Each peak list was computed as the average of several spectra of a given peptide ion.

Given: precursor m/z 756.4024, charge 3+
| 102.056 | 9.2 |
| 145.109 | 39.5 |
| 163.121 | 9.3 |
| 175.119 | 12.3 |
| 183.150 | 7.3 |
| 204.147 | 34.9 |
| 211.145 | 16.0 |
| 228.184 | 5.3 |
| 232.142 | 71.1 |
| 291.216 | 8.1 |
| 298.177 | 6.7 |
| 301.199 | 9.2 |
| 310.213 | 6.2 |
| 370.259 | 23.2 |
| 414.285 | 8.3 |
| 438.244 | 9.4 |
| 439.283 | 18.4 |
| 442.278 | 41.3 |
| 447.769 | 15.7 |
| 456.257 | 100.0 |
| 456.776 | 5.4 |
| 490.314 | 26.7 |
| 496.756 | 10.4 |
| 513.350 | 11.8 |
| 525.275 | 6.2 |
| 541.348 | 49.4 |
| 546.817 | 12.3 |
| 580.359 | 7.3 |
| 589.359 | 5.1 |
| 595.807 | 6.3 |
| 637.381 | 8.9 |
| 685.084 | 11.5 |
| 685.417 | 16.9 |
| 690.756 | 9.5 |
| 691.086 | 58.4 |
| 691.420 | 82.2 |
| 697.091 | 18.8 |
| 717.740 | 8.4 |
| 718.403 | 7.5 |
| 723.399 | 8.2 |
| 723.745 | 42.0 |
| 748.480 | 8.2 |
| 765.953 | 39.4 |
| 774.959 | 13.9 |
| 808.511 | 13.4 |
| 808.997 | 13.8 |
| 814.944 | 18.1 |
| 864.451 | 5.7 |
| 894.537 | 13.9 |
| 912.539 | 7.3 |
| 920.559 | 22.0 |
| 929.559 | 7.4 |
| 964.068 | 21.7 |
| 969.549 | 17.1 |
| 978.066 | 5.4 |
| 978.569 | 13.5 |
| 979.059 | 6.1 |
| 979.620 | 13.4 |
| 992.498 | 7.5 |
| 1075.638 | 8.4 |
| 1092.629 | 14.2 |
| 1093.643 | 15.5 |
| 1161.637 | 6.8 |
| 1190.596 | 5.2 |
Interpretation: (+144.10)-SPLVPK(+144.10)S(+79.97)PTPK(+144.10)S(+79.97)PPSR
Est. probability: 98%
PTMs: an iTRAQ 4-plex tag on the N-terminus, an iTRAQ 4-plex tag on K6, phosphorylation on S7, an iTRAQ 4-plex tag on K11 and phosphorylation on S12 | Theoretical neutral mass: 2266.1853 Da | Protein match: Alpha-parvin (Parva, Q9EPC1) | Position in protein: 8-23
Annotation:
| 102.056 | 9.2 | ?
| 145.109 | 39.5 | tag ion
| 163.121 | 9.3 | ?
| 175.119 | 12.3 | y1
| 183.150 | 7.3 | int. PL-CO
| 204.147 | 34.9 | a1
| 211.145 | 16.0 | int. PL
| 228.184 | 5.3 | ?
| 232.142 | 71.1 | b1
| 291.216 | 8.1 | ?
| 298.177 | 6.7 | ?
| 301.199 | 9.2 | a2
| 310.213 | 6.2 | int. PLV
| 370.259 | 23.2 | int. PK(+144.10)
| 414.285 | 8.3 | a3
| 438.244 | 9.4 | y4-H2O
| 439.283 | 18.4 | ?
| 442.278 | 41.3 | b3
| 447.769 | 15.7 | y7-H3PO4^2+
| 456.257 | 100.0 | y4
| 456.776 | 5.4 | ?
| 490.314 | 26.7 | b7-H3PO4^2+
| 496.756 | 10.4 | y7^2+
| 513.350 | 11.8 | a4
| 525.275 | 6.2 | y5-H3PO4
| 541.348 | 49.4 | b4
| 546.817 | 12.3 | y9-H3PO4^2+
| 580.359 | 7.3 | ?
| 589.359 | 5.1 | b9-H3PO4^2+
| 595.807 | 6.3 | y9^2+
| 637.381 | 8.9 | ?
| 685.084 | 11.5 | ?
| 685.417 | 16.9 | ?
| 690.756 | 9.5 | ?
| 691.086 | 58.4 | ?
| 691.420 | 82.2 | ?
| 697.091 | 18.8 | ?
| 717.740 | 8.4 | ?
| 718.403 | 7.5 | ?
| 723.399 | 8.2 | ?
| 723.745 | 42.0 | p-H3PO4^3+
| 748.480 | 8.2 | ?
| 765.953 | 39.4 | ?
| 774.959 | 13.9 | ?
| 808.511 | 13.4 | ?
| 808.997 | 13.8 | ?
| 814.944 | 18.1 | y12-H3PO4^2+
| 864.451 | 5.7 | ?
| 894.537 | 13.9 | y7-H3PO4
| 912.539 | 7.3 | ?
| 920.559 | 22.0 | ?
| 929.559 | 7.4 | ?
| 964.068 | 21.7 | ?
| 969.549 | 17.1 | y15-H3PO4^2+
| 978.066 | 5.4 | ?
| 978.569 | 13.5 | ?
| 979.059 | 6.1 | ?
| 979.620 | 13.4 | b7-H3PO4
| 992.498 | 7.5 | y7
| 1075.638 | 8.4 | ?
| 1092.629 | 14.2 | y9-H3PO4
| 1093.643 | 15.5 | y9-H3PO4 isotope
| 1161.637 | 6.8 | ?
| 1190.596 | 5.2 | y9

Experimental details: Material from Mus musculus was analysed. How were the ions fragmented? By HCD.